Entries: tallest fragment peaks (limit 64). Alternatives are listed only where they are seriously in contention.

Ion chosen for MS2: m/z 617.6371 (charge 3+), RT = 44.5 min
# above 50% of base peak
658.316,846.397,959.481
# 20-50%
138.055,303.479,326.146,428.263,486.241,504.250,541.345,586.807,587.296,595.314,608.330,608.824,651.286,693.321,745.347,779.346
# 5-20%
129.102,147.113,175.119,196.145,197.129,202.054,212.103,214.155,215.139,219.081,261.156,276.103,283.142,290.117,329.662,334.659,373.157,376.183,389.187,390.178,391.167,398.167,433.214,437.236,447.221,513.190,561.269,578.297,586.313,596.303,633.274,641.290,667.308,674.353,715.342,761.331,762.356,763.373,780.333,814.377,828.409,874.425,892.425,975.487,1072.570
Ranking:
- AM(ox)ATIM(ox)QIITSPNADNK - secure, 99%
Calculated monoisotopic mass: 1849.8914 Da
Mass error: -1.0 ppm
Backbone bonds with an ion: 15 of 16
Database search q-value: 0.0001
Species: Drosophila melanogaster
Neutral mass: 1849.889 Da
Fragment matches: 147.113 [y(1)] | 261.156 [y(2)] | 376.183 [y(3)] | 447.221 [y(4)] | 561.269 [y(5)] | 658.316 [y(6)] | 329.662 [y(6)^2] | 745.347 [y(7)] | 846.397 [y(8)] | 959.481 [y(9)] | 1072.570 [y(10)] | 219.081 [b(2)] | 290.117 [b(3)] | 391.167 [b(4)] | 504.250 [b(5)] | 651.286 [b(6)] | 779.346 [b(7)] | 892.425 [b(8)] | 129.102 [y(1)-H2O] | 641.290 [y(6)-NH3] | 373.157 [b(4)-H2O] | 486.241 [b(5)-H2O] | 633.274 [b(6)-H2O] | 715.342 [b(7)-CH4SO] | 761.331 [b(7)-H2O] | 874.425 [b(8)-H2O] | 596.303 [precursor-CH4SO^3] | 197.129 [internal TI-H2O] | 212.103 [internal PN] | 215.139 [internal TI] | 276.103 [internal M(ox)Q] | 283.142 [internal PNA] | 389.187 [internal IM(ox)Q] | 398.167 [internal PNAD] | 433.214 [internal M(ox)ATI]

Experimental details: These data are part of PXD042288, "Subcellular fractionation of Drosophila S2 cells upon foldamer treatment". The analysed material came from Drosophila melanogaster. Sample details: material: cultured cells; medium: Schneider's Drosophila medium; time: 48 h. Proteolysis was carried out with trypsin. How were the spectra acquired? On Q Exactive HF, using HCD.